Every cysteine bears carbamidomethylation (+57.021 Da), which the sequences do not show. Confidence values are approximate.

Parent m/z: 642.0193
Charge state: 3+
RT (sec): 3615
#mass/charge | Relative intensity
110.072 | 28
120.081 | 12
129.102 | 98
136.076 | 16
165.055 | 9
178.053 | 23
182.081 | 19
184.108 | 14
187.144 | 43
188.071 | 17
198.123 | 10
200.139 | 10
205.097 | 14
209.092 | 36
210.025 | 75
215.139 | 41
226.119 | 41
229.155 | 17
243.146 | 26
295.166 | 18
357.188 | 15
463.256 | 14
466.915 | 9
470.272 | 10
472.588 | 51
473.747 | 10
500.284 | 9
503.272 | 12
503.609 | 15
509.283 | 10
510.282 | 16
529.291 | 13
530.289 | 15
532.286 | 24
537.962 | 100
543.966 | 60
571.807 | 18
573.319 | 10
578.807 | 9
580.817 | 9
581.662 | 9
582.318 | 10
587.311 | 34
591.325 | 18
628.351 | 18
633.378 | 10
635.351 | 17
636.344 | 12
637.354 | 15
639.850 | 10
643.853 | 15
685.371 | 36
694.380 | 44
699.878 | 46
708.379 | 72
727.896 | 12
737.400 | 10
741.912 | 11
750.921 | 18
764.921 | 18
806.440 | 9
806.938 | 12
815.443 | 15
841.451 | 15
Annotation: 182.081 y1, 295.166 y2, 727.896 y13^2, 841.451 y15^2, 243.146 b2, 357.188 b3, 470.272 b4, 591.325 b11^2, 639.850 b12^2, 708.379 b13^2, 764.921 b14^2, 815.443 b15^2, 628.351 y5-H2O, 463.256 y8-H2O^2, 226.119 b2-NH3, 509.283 b5-H2O, 582.318 b11-H2O^2, 806.440 b15-H2O^2, 806.938 b15-NH3^2, 636.344 p-NH3^3, 532.286 int. PLSPH, 110.072 imm H, 136.076 imm Y
Assignment: NKNIGSNRPLSPHITIY
Certainty: 99%
Modifications: none
Matched intensity: 30%
Bonds covered: 9 of 16
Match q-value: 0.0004
Source protein: Succinate dehydrogenase cytochrome b560 subunit, mitochondrial (SDHC, Q99643)
Position in protein: 43-59
Taxon: Homo sapiens
Residues whose order the peaks leave open: N1-K2, G5-S11

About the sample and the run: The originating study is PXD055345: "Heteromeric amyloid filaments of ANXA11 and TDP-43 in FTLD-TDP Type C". Derived from Homo sapiens. Conditions of this sample: material: prefrontal cortex, sarkosyl-insoluble filament extract; clinical group: FTLD-TDP type C; extract: sarkosyl-insoluble, chymotrypsin digest; fraction: 3. Digestion enzyme: chymotrypsin. Note that the data were acquired on Q Exactive Plus with HCD fragmentation.